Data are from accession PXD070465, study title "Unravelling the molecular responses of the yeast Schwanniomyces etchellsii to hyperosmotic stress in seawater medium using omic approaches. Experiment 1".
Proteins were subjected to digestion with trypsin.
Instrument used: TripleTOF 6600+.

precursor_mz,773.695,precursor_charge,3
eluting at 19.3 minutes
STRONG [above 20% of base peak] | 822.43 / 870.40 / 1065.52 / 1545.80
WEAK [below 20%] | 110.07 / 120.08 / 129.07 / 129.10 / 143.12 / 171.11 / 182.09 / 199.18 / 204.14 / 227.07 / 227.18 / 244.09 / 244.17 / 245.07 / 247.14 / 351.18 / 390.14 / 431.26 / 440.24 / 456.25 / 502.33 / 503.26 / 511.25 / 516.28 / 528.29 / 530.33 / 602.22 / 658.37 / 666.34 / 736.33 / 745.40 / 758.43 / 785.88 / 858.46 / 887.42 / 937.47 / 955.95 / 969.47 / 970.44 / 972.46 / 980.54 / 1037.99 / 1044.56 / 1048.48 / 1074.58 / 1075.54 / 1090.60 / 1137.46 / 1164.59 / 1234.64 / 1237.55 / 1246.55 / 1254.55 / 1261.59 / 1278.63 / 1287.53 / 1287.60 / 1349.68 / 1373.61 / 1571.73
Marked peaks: 1065.52 y10; 822.43 y8; 937.47 y9; 1037.99 y20++; 602.22 b5-H2O; 1278.63 y12; 666.34 y6; 110.07 imm. H; 120.08 imm. F; 227.07 b2-H2O; 245.07 b2; 351.18 int AAAH; 955.95 y19-NH3++; 1237.55 b12-NH3; 1164.59 y11; 1048.48 y10-NH3; 1137.46 b11-H2O; 1254.55 b12; 1261.59 y12-NH3; 1349.68 y13
Best candidate: EDFNNAAAHANVQDGVYDLGAK
Probability correct: 0.90
Modifications: none
Monoisotopic mass: 2318.0564 Da
Intensity explained: 31%
Stretches of unproven order: E1-D2, F3-H9, G15-V16, Y17-K22